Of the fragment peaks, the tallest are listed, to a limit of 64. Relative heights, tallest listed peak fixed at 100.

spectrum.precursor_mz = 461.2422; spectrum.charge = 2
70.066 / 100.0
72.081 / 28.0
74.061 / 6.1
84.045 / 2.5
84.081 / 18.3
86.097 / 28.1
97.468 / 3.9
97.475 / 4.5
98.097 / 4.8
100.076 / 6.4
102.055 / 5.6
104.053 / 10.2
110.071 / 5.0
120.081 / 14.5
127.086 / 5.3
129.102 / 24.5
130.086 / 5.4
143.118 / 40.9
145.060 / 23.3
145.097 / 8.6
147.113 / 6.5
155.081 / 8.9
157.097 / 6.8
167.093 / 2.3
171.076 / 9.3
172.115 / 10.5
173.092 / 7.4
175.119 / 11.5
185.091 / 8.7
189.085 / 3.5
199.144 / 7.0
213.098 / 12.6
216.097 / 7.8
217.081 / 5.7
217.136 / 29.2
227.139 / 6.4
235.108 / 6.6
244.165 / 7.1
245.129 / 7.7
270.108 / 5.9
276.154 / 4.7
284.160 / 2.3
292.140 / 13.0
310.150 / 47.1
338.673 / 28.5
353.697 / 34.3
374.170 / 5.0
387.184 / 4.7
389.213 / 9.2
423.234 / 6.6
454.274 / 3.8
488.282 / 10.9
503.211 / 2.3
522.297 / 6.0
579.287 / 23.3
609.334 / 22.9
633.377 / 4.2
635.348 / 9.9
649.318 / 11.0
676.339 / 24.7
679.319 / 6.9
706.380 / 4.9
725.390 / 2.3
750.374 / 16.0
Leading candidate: SGAPSVLPH[Carbamidomethyl]
Probability correct: 0.90
Formula: C40H64N12O13 | Monoisotopic mass: 920.4716 Da | Explained intensity: 45% | From protein: Calcium/calmodulin-dependent protein kinase type II subunit alpha (Camk2a, P11798) | Measured neutral mass: 920.470 Da | Order not shown by the fragments: S1-G2
Labelled peaks: 70.07 (imm(P)) | 72.08 (imm(V)) | 86.10 (imm(L/I)) | 110.07 (imm(H)) | 145.06 (b2) | 157.10 (int(PS-CO)) | 185.09 (int(PS)) | 213.10 (y1) | 216.10 (b3) | 284.16 (int(PSV)) | 292.14 (y2-H2O) | 310.15 (y2) | 353.70 (y6++) | 389.21 (y7++) | 423.23 (y3) | 522.30 (y4) | 609.33 (y5) | 706.38 (y6)

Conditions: Sample organism: Mus musculus. Digestion protease: trypsin. Acquisition details: instrument Q Exactive Plus, fragmentation HCD.